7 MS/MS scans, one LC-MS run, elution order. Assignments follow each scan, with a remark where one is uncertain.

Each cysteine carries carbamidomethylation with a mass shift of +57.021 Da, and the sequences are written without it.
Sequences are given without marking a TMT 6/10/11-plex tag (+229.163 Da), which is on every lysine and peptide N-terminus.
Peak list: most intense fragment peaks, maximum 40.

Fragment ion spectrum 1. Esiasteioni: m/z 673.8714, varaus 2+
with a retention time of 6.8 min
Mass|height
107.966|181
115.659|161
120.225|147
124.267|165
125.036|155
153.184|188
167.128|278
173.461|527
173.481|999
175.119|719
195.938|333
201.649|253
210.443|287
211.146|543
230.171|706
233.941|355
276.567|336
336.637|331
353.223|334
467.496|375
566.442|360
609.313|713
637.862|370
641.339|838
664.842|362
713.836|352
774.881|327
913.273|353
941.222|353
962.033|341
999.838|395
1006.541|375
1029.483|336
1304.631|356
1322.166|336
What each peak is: none
Candidates, best first: unidentified
Observed mass: 1345.728 Da

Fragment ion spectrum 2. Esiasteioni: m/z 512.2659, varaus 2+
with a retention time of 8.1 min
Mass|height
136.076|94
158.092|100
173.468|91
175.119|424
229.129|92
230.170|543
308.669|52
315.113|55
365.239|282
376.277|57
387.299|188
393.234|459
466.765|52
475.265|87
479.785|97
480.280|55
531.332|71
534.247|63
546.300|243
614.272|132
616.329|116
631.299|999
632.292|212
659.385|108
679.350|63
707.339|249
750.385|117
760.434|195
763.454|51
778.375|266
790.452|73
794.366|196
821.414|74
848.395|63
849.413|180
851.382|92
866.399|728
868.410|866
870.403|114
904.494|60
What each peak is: y(1) = 175.119 | y(5) = 534.247 | y(6) = 631.299 | b(1) = 393.234 | b(4) = 707.339 | b(5) = 778.375 | b(6) = 849.413 | y(1)-NH3 = 158.092 | y(2)-NH3 = 229.129 | y(6)-NH3 = 614.272 | a(1) = 365.239 | a(5) = 750.385 | a(6) = 821.414 | internal-PGC = 315.113 | imm. Y = 136.076 | intact tag = 230.170
Candidates, best first:
1. YPGCAAR (confidence 85%)
Backbone bonds with an ion: 5 of 6
Observed mass: 1022.517 Da

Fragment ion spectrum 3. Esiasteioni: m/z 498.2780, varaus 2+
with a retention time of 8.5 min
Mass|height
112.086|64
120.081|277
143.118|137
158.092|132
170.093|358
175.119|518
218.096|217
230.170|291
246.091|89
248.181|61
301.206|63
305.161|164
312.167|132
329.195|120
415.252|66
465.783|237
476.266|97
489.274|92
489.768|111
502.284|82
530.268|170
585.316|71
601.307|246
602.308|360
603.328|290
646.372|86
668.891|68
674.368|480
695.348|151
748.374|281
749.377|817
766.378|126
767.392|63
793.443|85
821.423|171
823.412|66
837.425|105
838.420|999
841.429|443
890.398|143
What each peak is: y(1) = 175.119 | y(6) = 695.348 | b(1) = 301.206 | b(2) = 415.252 | b(3) = 502.284 | b(4) = 603.328 | b(5) = 674.368 | b(6) = 821.423 | y(1)-NH3 = 158.092 | y(2)-NH3 = 305.161 | y(4)-H2O = 476.266 | b(4)-H2O = 585.316 | a(5) = 646.372 | a(6) = 793.443 | prec-H2O++ = 489.274 | prec-NH3++ = 489.768 | imm. R-NH3 = 112.086 | imm. F = 120.081 | intact tag = 230.170
Candidates, best first:
1. ANSTAFR (confidence 80%)
Observed mass: 994.541 Da

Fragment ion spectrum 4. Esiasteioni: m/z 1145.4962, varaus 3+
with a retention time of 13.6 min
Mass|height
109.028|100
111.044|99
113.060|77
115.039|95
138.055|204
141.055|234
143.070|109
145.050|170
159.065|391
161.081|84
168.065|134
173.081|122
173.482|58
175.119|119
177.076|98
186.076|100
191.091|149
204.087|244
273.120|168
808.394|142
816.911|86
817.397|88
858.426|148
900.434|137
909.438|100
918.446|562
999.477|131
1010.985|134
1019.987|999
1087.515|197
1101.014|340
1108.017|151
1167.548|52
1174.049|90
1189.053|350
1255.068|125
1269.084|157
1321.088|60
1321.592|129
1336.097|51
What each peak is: none
Candidates, best first: not identified
Observed mass: 3433.467 Da

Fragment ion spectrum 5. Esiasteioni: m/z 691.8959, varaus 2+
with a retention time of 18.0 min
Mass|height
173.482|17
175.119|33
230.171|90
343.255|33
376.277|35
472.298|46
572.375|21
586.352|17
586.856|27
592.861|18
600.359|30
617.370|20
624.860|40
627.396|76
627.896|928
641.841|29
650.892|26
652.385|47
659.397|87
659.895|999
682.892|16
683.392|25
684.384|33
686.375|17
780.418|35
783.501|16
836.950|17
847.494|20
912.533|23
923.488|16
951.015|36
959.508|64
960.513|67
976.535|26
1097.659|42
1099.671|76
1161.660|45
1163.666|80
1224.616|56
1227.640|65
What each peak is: y(1) = 376.277 | b(1) = 343.255 | b(2) = 472.298 | b(3) = 600.359 | y(5)-CH4SO = 847.494 | y(6)-CH4SO = 976.535 | prec-CH4SO++ = 659.895 | prec-H2O++ = 682.892 | prec-NH3++ = 683.392 | intact tag = 230.171
Candidates, best first:
1. LEQM(ox)LM(ox)K (confidence 90%)
Backbone bonds with an ion: 4 of 6
Observed mass: 1381.777 Da

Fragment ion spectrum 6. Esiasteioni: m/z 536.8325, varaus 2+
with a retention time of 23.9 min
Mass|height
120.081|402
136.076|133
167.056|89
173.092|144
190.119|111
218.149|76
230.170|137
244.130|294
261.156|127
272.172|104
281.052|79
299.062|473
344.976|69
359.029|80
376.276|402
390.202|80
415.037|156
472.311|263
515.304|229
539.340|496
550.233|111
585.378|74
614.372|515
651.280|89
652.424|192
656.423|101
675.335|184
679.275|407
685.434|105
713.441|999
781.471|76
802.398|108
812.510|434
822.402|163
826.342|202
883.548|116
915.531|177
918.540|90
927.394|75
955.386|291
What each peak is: none
Candidates, best first: no peptide assigned
Observed mass: 1071.650 Da

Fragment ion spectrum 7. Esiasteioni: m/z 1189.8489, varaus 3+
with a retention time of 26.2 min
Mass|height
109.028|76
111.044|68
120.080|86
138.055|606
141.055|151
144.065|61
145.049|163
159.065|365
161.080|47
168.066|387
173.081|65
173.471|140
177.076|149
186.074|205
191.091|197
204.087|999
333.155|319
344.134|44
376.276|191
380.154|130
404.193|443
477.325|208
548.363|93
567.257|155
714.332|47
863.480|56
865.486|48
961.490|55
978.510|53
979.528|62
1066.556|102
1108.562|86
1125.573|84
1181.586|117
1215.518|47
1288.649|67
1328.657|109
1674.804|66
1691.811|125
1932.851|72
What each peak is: none
Candidates, best first: none found
Observed mass: 3566.525 Da

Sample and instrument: Organism(s): Chlamydomonas reinhardtii. The study examines extracellular vesicles released by the green microalga Chlamydomonas reinhardtii at different growth stages and under nitrogen depletion. EV proteomes were compared across logarithmic growth, nitrogen depletion and plateau (stationary) stage cultures, each in triplicate. Sample conditions: material: extracellular vesicles from culture medium. Peptides were produced with trypsin as the protease. These are HCD spectra acquired on Orbitrap Fusion.